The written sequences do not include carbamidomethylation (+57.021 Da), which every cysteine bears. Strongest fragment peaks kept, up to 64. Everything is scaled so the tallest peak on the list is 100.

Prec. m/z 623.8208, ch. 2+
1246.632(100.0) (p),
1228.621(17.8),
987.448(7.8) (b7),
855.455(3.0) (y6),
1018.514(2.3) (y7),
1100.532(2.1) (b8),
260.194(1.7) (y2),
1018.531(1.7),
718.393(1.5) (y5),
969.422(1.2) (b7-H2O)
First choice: EVYHEK(hib)DIK
Confidence in the match: uncertain, 40%
Alternatives: other, uncertain, 60%

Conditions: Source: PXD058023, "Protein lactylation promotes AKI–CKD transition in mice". The sample under study is from Mus musculus. Sample details: material: kidney. The digesting enzyme was trypsin. What were the spectra measured on? timsTOF Pro. The peak lists were processed by MaxQuant, which moves fragments of known charge to their 1+ m/z.